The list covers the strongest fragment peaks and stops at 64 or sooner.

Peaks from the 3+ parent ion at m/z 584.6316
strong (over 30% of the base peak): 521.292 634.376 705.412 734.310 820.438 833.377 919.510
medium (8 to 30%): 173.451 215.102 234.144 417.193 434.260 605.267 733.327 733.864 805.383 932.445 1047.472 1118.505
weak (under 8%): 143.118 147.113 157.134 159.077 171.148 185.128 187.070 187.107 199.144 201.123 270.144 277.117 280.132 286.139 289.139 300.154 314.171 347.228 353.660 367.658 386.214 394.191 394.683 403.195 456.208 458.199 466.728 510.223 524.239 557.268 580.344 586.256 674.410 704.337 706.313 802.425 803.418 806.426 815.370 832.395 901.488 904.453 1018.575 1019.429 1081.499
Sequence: GRDEFEVVDALSSLSK (0.99)
PTMs: none | Theoretical neutral mass: 1750.8737 Da | Matched intensity: 86% | Backbone bonds with an ion: 12 of 15 | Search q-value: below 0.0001 | Measured neutral mass: 1750.873 Da | Stretches of unproven order: G1-E4
Ions assigned: [(147.113, "y1"), (157.134, "internal-AL-CO"), (159.077, "internal-DA-CO"), (171.148, "internal-VV-CO"), (185.128, "internal-AL"), (187.070, "internal-DA"), (187.107, "internal-VD-CO"), (199.144, "internal-VV"), (201.123, "internal-LS"), (215.102, "internal-VD"), (234.144, "y2"), (277.117, "internal-EF"), (286.139, "internal-VDA"), (300.154, "internal-DAL"), (314.171, "internal-VVD"), (347.228, "y3"), (367.658, "b6^2+"), (417.193, "b7^2+"), (434.260, "y4"), (458.199, "b4"), (466.728, "b8^2+"), (521.292, "y5"), (524.239, "b9^2+"), (605.267, "b5"), (634.376, "y6"), (705.412, "y7"), (706.313, "a6"), (734.310, "b6"), (802.425, "y8-H2O"), (803.418, "y8-NH3"), (805.383, "a7"), (815.370, "b7-H2O"), (820.438, "y8"), (833.377, "b7"), (904.453, "a8"), (919.510, "y9"), (932.445, "b8"), (1018.575, "y10"), (1047.472, "b9"), (1118.505, "b10")]

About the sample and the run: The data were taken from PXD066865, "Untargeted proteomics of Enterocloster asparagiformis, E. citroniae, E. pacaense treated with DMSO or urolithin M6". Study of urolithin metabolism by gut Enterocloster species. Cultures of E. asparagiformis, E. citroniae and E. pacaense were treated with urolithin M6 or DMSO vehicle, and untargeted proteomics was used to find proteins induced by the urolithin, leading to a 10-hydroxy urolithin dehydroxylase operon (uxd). The sample: material: cell lysate; treatment: vehicle (DMSO); time: 4 h. Digested with trypsin. Spectra from Orbitrap Fusion.